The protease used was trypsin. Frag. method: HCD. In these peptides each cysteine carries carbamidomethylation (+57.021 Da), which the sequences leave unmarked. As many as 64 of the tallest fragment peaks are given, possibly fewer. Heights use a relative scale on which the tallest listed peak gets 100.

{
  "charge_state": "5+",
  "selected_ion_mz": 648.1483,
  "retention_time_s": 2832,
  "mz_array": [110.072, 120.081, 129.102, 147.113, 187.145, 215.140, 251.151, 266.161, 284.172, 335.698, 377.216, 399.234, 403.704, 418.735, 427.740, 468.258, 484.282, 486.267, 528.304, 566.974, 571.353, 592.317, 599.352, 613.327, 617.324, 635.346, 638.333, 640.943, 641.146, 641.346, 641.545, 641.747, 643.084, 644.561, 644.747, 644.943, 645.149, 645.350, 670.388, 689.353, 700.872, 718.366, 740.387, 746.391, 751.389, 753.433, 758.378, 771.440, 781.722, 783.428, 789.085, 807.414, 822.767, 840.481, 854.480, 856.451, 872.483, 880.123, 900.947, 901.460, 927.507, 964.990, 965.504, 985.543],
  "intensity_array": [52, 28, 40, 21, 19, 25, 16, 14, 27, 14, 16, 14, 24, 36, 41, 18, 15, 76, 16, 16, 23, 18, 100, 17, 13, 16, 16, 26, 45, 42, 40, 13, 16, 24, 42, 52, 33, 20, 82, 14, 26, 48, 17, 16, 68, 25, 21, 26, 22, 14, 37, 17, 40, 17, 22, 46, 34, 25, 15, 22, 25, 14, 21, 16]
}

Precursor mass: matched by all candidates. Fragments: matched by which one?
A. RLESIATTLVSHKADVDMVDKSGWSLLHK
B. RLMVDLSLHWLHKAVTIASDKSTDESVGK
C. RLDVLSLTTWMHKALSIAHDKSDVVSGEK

Answer: A
Ion matches (b and y): 24 for A, 1 for B and 2 for C.

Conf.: 99%
Fragment assignments:
m/z 110.07: imm(H)
m/z 129.10: y1-H2O
m/z 147.11: y1
m/z 187.15: internal-TL-CO
m/z 215.14: internal-TL
m/z 251.15: internal-LH
m/z 266.16: y2-H2O
m/z 284.17: y2
m/z 335.70: b6++
m/z 377.22: b7-H2O++
m/z 399.23: b3
m/z 427.74: b8-H2O++
m/z 468.26: b4-H2O
m/z 484.28: b9-H2O++
m/z 486.27: b4
m/z 528.30: y9++
m/z 571.35: a5
m/z 599.35: b5
m/z 635.35: y11++
m/z 644.75: precursor-NH3^5
m/z 644.94: precursor-NH3^5 13C
m/z 645.15: precursor-NH3^5 13C2
m/z 645.35: precursor-NH3^5 13C3
m/z 670.39: b6
m/z 689.35: y18+++
m/z 700.87: y12++
m/z 718.37: y19+++
m/z 751.39: y20+++
m/z 753.43: b7-H2O
m/z 758.38: y13++
m/z 771.44: b7
m/z 789.09: y21+++
m/z 822.77: y22+++
m/z 840.48: y7
m/z 854.48: b8-H2O
m/z 856.45: y23+++
m/z 872.48: b8
m/z 880.12: y24+++
m/z 900.95: y16++
m/z 927.51: y8
m/z 964.99: y17++